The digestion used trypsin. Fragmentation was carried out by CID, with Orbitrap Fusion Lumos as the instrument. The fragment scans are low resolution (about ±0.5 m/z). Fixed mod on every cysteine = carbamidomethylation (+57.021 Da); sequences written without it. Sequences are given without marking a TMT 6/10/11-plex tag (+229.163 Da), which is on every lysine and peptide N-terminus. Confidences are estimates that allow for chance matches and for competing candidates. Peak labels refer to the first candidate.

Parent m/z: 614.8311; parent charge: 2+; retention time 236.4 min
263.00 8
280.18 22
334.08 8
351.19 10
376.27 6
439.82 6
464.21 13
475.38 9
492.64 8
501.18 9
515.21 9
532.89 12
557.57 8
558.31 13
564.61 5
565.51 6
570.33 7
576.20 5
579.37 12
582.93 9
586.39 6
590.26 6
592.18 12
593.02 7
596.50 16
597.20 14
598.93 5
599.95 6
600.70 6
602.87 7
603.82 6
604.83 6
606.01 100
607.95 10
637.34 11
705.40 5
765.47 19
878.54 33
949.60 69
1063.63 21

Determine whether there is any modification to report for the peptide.
Yes. Present: oxidation on M8.

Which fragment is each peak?
263.00 [y2-NH3], 280.18 [y2], 334.08 [y3-NH3], 351.19 [y3], 464.21 [y4], 592.18 [y5], 606.01 [prec-H2O 2+], 637.34 [b3], 705.40 [y6], 765.47 [b4], 878.54 [b5], 949.60 [b6], 1063.63 [b7]

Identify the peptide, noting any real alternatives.
1) FFLQLANM(+15.99): 99%

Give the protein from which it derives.
Long-chain fatty acid transport protein 2 (Slc27a2, P97524), residues 32 to 39.